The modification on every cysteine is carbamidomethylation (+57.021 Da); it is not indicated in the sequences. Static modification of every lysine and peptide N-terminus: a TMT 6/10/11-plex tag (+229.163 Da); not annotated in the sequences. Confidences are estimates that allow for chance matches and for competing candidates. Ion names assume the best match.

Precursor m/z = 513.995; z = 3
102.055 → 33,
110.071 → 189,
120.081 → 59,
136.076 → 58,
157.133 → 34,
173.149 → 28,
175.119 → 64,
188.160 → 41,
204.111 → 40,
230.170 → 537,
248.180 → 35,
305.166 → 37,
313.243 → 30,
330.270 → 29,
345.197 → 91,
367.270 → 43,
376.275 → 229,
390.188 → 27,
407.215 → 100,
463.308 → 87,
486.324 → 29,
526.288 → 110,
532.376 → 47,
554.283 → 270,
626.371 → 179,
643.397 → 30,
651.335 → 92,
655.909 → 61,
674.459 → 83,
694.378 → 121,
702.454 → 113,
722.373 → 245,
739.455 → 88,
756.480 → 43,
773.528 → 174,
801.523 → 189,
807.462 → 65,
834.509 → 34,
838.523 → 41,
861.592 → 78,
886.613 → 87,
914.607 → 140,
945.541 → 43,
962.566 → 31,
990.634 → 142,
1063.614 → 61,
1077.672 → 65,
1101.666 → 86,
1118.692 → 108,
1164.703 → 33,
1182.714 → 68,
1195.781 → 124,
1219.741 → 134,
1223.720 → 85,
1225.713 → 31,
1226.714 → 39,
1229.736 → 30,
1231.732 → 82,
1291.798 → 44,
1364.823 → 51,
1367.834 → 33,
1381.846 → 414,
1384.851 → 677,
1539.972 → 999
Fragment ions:
immonium Y 136.076
intact tag 230.170
b1 345.197
y1 376.275
y2 463.308
y3 626.371
a2 674.459
b2 702.454
y4 739.455
a3 773.528
b3 801.523
y5 838.523
a4 886.613
b4 914.607
b5 1077.672
b6 1164.703
y6 1195.781
prec 1539.972
Best match: DKVIYSK
Assignment confidence: secure, 99%
Modified residues: only the fixed ones | Calculated mass: 1538.9641 Da | Share of listed intensity explained: 44% | Protein match: SNW domain-containing protein 1 (SNW1, Q13573) | Residues: 109-115

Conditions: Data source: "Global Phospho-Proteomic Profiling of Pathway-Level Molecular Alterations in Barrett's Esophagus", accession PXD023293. Organism of origin: Homo sapiens. Experimental condition: material: esophageal biopsy; multiplexed: Barrett's esophagus, paired adjacent normal and non-Barrett's control biopsies. The proteins had been digested by trypsin. The data come from Q Exactive HF-X. Where isotope peaks gave a fragment's charge, it was converted to its singly charged m/z.